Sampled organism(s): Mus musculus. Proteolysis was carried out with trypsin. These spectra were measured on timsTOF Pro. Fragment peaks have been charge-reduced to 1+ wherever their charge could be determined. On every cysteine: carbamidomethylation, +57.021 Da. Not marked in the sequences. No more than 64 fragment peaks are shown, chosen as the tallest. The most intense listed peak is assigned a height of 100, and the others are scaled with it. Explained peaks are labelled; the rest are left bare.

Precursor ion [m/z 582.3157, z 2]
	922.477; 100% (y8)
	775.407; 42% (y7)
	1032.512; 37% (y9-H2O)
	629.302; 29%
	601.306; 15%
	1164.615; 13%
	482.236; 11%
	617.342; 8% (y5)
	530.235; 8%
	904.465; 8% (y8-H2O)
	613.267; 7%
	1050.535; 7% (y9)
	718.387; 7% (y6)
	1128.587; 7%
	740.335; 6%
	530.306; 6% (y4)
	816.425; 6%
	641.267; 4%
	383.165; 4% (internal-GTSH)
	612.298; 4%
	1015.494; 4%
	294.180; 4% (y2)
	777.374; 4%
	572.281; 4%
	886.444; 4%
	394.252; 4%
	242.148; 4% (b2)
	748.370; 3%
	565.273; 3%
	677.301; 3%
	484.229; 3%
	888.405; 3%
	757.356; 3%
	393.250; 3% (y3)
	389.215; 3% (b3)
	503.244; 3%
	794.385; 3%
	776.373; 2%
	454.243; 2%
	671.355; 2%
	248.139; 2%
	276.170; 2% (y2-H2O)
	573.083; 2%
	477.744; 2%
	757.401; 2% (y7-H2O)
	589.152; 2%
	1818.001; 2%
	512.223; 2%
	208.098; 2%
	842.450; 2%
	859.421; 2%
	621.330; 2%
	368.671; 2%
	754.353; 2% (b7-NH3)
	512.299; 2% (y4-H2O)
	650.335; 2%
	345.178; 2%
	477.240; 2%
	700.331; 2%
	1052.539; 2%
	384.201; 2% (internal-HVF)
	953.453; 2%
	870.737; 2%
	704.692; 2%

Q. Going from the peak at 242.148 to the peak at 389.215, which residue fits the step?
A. With a residue mass of 147.068, phenylalanine (F) matches the gap of 147.067.

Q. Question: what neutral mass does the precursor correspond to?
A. Taking the proton mass 1.00728 off the m/z and then multiplying by 2 gives 1162.617 Da.

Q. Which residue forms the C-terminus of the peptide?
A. Lysine (K)

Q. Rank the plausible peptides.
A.
#1 LQFGTSHVFK	99%

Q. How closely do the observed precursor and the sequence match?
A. The deviation from the calculated m/z of 582.3140 is +2.9 ppm.

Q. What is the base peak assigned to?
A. The peak at m/z 922.477 belongs to y8, i.e. the last 8 residues (FGTSHVFK), charge 1+.

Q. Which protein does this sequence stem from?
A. Afadin (Afdn, Q9QZQ1), residues 489 to 498.